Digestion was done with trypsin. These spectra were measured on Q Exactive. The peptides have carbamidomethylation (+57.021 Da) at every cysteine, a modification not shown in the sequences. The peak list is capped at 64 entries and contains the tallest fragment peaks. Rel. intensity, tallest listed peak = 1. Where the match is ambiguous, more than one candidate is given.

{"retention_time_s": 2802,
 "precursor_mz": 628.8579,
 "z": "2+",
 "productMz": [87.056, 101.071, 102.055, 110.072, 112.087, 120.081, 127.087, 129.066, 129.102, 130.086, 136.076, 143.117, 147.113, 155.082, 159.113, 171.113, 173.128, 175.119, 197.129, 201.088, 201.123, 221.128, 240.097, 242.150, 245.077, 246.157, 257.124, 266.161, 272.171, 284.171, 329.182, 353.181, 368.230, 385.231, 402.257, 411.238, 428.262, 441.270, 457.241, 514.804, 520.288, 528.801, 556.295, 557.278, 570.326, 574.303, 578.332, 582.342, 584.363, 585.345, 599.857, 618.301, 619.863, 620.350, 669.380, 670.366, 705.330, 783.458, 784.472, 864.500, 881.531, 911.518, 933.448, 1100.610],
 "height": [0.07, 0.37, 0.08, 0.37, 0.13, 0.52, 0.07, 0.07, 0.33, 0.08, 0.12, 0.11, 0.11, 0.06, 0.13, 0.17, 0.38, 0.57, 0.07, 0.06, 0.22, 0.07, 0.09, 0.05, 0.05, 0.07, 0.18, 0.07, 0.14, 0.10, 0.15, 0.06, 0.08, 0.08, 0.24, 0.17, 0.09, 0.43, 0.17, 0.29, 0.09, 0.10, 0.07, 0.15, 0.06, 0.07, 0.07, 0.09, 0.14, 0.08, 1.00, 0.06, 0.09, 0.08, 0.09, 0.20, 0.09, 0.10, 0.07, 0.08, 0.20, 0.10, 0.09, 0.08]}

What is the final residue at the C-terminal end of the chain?
Residue: arginine (R).

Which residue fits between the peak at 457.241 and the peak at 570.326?
The observed gap, 113.085, agrees with the residue mass of leucine or isoleucine (L/I), 113.084.

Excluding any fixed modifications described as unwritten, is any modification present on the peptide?
No, there is none to report.

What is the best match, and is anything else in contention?
SLQQILGDARR [0.99]

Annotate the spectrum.
y(1)	175.119
a(2)	173.128
Q immonium	101.071
y(3)	402.257
b(2)	201.123
y(6)-NH3	670.366
b(4)	457.241
y(5)-NH3	557.278
b(3)	329.182
R-NH3 immonium	112.087
y(9)^2+	528.801
y(6)-H2O	669.380
y(9)-NH3^2+	520.288
p-NH3^2+	620.350
y(3)-NH3	385.231
y(10)^2+	585.345
y(5)	574.303
y(5)-H2O	556.295
b(5)	570.326

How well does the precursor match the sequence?
Calculation gives m/z 628.8571, hence an error of +1.2 ppm.